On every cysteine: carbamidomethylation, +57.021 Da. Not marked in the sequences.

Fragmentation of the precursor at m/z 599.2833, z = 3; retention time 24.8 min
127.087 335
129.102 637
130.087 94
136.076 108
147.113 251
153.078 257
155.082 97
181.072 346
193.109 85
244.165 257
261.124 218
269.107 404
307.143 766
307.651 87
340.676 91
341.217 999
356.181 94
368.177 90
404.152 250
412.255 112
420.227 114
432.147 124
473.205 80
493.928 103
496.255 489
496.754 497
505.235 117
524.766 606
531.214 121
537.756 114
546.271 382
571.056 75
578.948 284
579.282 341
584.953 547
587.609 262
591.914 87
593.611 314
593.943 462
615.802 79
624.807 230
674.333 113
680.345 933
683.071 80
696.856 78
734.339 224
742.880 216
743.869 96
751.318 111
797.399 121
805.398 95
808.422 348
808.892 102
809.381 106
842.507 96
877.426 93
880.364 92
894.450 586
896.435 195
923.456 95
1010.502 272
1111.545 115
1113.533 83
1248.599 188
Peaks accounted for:
mz,ion
129.102,y1-H2O
130.087,y1-NH3
136.076,immonium Y
147.113,y1
153.078,a1
181.072,b1
307.143,y2
340.676,y5++
368.177,int MHV
420.227,y3
496.754,y8-H2O++
505.235,int MHVH
593.611,p-NH3+++
593.943,p-NH3+++ isotope
615.802,y10-H2O++
624.807,y10++
674.333,y11++
680.345,y5
742.880,y12++
923.456,y7
1010.502,y8
1111.545,y9
1248.599,y10
Peptide call: [Carbamyl]-HMHVHTSDKPYICK
Confidence: 90%
Other contenders: [Carbamyl]-HMHVHTSDKPYLCK (10%)
These differ only by I and L, which have the same mass.
Chemical formula: C77H118N24O22S2
Precursor mass error: -0.7 ppm
Share of listed intensity explained: 41%
Cleavages seen: 11 of 13
Observed mass: 1794.828 Da

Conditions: Sample from Homo sapiens. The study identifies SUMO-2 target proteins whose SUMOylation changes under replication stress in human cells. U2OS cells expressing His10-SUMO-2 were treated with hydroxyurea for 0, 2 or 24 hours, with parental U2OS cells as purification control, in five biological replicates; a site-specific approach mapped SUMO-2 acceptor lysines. Proteins were cut into peptides with trypsin. Fragmentation was carried out by HCD.